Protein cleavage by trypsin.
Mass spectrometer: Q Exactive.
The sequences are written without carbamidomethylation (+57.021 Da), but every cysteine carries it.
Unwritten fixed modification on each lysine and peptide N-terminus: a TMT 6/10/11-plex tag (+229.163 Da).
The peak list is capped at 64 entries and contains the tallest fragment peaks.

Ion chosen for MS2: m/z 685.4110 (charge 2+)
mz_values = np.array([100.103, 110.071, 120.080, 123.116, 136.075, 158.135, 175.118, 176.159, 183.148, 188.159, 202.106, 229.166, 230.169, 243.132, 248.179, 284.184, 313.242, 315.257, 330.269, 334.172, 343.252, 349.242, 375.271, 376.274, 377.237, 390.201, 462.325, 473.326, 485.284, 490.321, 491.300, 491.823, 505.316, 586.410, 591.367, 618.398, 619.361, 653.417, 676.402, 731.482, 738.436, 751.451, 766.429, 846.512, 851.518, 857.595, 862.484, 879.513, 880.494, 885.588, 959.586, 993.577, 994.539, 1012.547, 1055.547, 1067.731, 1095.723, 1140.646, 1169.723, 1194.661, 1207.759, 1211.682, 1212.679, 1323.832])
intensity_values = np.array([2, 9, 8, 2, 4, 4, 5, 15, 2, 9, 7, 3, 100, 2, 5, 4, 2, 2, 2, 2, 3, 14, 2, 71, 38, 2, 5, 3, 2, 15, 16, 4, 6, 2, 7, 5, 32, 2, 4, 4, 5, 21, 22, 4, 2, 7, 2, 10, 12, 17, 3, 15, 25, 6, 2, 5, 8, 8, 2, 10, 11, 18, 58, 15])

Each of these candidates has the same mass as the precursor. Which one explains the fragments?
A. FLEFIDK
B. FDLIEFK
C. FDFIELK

FLEFIDK, option A.

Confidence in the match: confident
Explained peaks: immonium F 120.080, whole tag 230.169, internal LE 243.132, a1 349.242, y1 376.274, b1 377.237, internal LEF 390.201, a2 462.325, b2 490.321, y2 491.300, a3 591.367, b3 619.361, parent-18(2+) 676.402, a4 738.436, y4 751.451, b4 766.429, a5 851.518, y5-18 862.484, b5 879.513, y5 880.494, y6 993.577, b6 994.539